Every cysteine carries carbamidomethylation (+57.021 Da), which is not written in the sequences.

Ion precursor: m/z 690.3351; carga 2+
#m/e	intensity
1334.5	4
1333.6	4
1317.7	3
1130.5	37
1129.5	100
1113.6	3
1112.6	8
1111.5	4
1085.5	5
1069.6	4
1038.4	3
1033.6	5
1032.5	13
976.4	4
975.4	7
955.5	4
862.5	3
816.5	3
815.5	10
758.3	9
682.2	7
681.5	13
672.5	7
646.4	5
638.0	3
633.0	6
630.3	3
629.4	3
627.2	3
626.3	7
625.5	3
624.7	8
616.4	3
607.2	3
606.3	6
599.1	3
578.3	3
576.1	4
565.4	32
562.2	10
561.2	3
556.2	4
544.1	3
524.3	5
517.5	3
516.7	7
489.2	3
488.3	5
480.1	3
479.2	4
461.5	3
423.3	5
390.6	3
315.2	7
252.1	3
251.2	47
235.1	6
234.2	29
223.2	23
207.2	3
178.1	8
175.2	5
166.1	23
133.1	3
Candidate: LHPGCGPHTTFR - 0.99
PTMs: only the fixed ones
Elemental formula: C60H90N20O16S
Calculated mass: 1378.6564 Da
Mass error: -0.6 ppm
Cleavages seen: 8 of 11
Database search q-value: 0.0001
Protein match: Ubiquitin carboxyl-terminal hydrolase 19 (USP19, O94966)
Position in protein: 334-345
Organism: Homo sapiens
Order not shown by the fragments: L1-H2, P7-H8, T10-F11
Fragment ions: 175.2: y1, 223.2: a2, 234.2: b2-NH3, 251.2: b2, 423.3: y3, 488.3: y8^2+, 516.7: y9^2+, 524.3: y4, 565.4: y10^2+, 681.5: p-H2O^2+, 758.3: y6, 815.5: y7, 816.5: y7 isotope, 975.4: y8, 976.4: y8 isotope, 1032.5: y9, 1033.6: y9 isotope, 1111.5: y10-H2O, 1112.6: y10-NH3, 1113.6: y10-NH3 isotope, 1129.5: y10, 1130.5: y10 isotope

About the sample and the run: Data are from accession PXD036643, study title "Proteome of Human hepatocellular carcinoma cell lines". The sample material stems from Homo sapiens. Recorded for this sample: run type: fraction series; strain: HCCLM3; material: cultured cells; health: hepatocellular carcinoma; medium: DMEM with 10% fetal bovine serum; extract: whole-cell lysate tryptic peptides, high-pH reversed-phase fractionated; fraction: 4. Proteolysis was carried out with trypsin. Mass spectrometer: Q Exactive HF. Fragmentation method: HCD. Fragments were measured at unit resolution, so match them within 0.5 m/z.